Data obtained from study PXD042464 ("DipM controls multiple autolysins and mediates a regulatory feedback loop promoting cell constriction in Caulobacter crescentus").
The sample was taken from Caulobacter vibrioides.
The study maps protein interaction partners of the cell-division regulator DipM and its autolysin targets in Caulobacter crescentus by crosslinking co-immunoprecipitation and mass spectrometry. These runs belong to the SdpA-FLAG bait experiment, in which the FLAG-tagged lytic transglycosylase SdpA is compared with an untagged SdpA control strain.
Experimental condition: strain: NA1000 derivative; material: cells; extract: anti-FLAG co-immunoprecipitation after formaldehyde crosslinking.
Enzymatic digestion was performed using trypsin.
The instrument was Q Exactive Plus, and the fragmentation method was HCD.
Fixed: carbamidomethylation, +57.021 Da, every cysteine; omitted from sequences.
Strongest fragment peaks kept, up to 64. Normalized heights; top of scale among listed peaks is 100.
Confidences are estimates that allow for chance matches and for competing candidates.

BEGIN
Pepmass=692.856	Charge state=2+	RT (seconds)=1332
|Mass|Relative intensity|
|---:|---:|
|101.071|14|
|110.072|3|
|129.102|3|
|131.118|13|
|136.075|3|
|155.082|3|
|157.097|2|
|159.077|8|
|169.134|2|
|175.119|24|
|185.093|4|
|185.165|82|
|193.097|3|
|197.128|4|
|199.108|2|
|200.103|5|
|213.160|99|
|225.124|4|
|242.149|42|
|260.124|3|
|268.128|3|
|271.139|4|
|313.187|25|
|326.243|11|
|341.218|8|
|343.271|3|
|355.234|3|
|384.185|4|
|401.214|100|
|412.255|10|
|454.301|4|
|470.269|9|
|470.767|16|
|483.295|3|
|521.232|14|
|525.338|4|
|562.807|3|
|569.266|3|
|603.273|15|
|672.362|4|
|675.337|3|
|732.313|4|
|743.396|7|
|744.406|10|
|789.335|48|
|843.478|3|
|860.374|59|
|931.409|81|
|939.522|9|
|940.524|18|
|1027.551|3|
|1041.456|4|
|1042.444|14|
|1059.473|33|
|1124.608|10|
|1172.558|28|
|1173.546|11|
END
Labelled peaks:
175.119,y1 +R
401.214,y3 +PE
603.273,y5 +SD
732.313,y6 +E
789.335,y7 +G
860.374,y8 +A
931.409,y9 +A
1059.473,y10 +Q
1172.558,y11 +I
213.160,b2 +IV
326.243,b3 +I
454.301,b4 +Q
525.338,b5 +A
384.185,y3-NH3
1041.456,y10-H2O
1042.444,y10-NH3
521.232,y10-H2O++
185.165,a2
200.103,internal-QA
242.149,internal-IQ
271.139,internal-QAA
313.187,internal-IQA
341.218,internal-VIQ
412.255,internal-VIQA
101.071,Imm-Q
Ranked matches:
1) IVIQAAGESDPER, almost certain
Chemical formula: C58H97N17O22
Monoisotopic mass: 1383.6994 Da
Cleavages seen: 9 of 12
Protein: Protein translocase subunit SecD (secD, A0A0H3C9Q4)
Stretches of unproven order: I1-V2, S9-D10, P11-E12